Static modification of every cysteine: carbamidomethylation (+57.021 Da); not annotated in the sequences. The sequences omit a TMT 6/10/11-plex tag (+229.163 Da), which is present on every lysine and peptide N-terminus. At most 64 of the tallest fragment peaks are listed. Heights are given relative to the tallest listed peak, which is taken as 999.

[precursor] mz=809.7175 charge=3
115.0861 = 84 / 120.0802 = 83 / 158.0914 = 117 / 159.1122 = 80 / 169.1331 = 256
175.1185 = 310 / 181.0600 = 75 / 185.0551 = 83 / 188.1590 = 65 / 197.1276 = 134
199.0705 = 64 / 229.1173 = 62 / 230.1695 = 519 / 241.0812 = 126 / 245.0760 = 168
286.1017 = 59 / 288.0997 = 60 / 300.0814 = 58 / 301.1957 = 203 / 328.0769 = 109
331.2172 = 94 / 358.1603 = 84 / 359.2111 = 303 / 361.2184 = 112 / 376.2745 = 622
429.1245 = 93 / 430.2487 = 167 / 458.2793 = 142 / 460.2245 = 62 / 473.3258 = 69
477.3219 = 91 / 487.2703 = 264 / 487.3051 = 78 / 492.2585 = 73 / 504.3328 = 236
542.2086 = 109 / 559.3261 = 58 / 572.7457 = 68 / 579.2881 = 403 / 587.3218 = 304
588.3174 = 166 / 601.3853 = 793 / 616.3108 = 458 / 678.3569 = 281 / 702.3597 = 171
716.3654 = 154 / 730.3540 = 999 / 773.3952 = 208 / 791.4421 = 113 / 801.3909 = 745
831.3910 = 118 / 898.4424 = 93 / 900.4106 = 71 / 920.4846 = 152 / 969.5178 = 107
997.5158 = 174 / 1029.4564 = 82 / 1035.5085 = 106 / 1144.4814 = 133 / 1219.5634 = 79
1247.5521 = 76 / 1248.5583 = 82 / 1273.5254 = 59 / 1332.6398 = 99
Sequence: EAGENAPVLS(ph)DDELVSMSVR, high
Modified residues: phosphorylation on S10
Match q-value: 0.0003
Source protein: Transcription factor MafK (MAFK, O60675)
Taxon: Homo sapiens
Order taken from the database: L9-D11, S18-V19
Ion assignments:
y1	175.1185
y3	361.2184
y4	492.2585
y5	579.2881
y6	678.3569
y7	791.4421
y8	920.4846
y9	1035.5085
b1	359.2111
b2	430.2487
b3	487.2703
b4	616.3108
b5	730.3540
b6	801.3909
b7	898.4424
b8	997.5158
y1-NH3	158.0914
y11-H3PO4	1219.5634
y12-H3PO4	1332.6398
y13-H3PO4²⁺	716.3654
a1	331.2172
a4	588.3174
a5	702.3597
a6	773.3952
a8	969.5178
int(PV-CO)	169.1331
int(PV)	197.1276
int(DE)	245.0760
int(DEL)	358.1603
tag ion	230.1695

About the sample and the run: Material from Homo sapiens was analysed. Recorded for this sample: strain: KKU-100; material: biliary tract cancer cells; extract: IMAC phosphopeptide enrichment. The protein sample was treated with trypsin for digestion. Instrument used: Q Exactive.